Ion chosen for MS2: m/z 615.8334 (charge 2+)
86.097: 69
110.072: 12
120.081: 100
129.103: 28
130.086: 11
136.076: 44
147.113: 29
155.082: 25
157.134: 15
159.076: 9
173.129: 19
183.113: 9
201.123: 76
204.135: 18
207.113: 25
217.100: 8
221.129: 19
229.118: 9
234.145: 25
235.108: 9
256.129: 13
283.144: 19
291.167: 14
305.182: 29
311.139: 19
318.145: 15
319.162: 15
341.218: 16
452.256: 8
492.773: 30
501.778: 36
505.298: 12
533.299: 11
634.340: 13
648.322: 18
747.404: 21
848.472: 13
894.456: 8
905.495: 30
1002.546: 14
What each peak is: imm. L/I 86.097 | y1-18 129.103 | y1-17 130.086 | y1 147.113 | internal PG 155.082 | internal GT 159.076 | a2 201.123 | b2 229.118 | y2 234.145 | internal PGT 256.129 | y3 291.167 | y10-18(2+) 492.773 | y10(2+) 501.778 | y5 505.298 | y6 634.340 | y8 848.472 | y9 905.495 | y10 1002.546
Leading candidate: DLPGTLETLGSK, probability 99%
PTMs: none
Theoretical neutral mass: 1229.6503 Da
Mass error: +1.6 ppm
Source protein: Protein-tyrosine-phosphatase (CELE_Y69A2AR.19, Q95XJ2)
Position in protein: 329-340
Species: Caenorhabditis elegans
Order not fixed by the main ion series: D1-L2, T5-L6, T8-L9

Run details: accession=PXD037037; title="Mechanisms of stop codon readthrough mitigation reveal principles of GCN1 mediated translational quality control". The study covers Caenorhabditis elegans and Homo sapiens. Proteolysis: trypsin. Instrument: Q Exactive HF (fragmentation by HCD).